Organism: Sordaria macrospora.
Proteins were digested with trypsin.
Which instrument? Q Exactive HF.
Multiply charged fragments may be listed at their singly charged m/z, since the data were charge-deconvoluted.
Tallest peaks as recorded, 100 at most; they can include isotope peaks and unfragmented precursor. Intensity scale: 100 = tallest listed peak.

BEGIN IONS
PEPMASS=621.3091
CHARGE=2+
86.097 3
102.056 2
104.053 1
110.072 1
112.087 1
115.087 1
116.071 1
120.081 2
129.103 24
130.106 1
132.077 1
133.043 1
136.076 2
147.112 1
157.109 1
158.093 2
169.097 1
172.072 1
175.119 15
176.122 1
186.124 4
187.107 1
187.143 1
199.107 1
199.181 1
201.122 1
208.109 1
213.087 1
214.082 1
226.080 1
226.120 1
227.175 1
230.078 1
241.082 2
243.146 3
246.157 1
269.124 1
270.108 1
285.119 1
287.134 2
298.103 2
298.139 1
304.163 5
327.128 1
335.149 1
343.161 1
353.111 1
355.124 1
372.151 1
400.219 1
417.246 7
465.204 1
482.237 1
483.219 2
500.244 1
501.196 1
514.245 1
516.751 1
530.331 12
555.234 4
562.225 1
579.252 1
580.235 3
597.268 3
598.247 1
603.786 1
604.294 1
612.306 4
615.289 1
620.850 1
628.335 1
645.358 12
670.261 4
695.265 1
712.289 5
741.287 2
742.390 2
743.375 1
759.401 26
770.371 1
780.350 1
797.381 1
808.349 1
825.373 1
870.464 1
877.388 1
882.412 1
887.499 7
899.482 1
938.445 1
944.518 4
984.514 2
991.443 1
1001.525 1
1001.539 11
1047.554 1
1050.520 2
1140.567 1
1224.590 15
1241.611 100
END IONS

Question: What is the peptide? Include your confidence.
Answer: (-17.03)-QEGGKNDLLER (99%)

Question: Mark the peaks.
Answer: 1241.611 [prec], 759.401 [y6], 175.119 [y1], 530.331 [y4], 645.358 [y5], 1001.539 [y9], 417.246 [y3], 887.499 [y7], 304.163 [y2], 712.289 [b7], 186.124 [internal-GK], 612.306 [prec-H2O^2+], 944.518 [y8], 86.097 [L/I immonium], 580.235 [b6-NH3], 243.146 [internal-KN], 597.268 [b6], 241.082 [b2], 298.103 [b3], 102.056 [E immonium], 483.219 [b5], 984.514 [y9-NH3], 287.134 [y2-NH3], 158.093 [y1-NH3], 825.373 [b8], 870.464 [y7-NH3], 579.252 [b6-H2O], 797.381 [a8], 176.122 [y1 13C], 355.124 [b4], 808.349 [b8-NH3], 112.087 [R-NH3 immonium], 400.219 [y3-NH3], 343.161 [internal-NDL], 695.265 [b7-NH3], 213.087 [a2], 230.078 [internal-ND], 327.128 [a4], 270.108 [a3], 157.109 [y1-H2O], 628.335 [y5-NH3], 227.175 [internal-LL], 199.181 [internal-LL-CO]

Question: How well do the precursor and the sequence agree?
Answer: Error -0.9 ppm vs. calculated m/z 621.3097.

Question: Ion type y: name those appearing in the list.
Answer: y1, y2, y3, y4, y5, y6, y7, y8 and y9.

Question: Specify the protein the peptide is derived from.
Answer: Adenylosuccinate lyase (SMACR_05360, A0A8S8ZNG2), residues 395 to 405.

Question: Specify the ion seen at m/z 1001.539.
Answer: The peak at m/z 1001.539 belongs to y9, i.e. the last 9 residues (GGKNDLLER), charge 1+.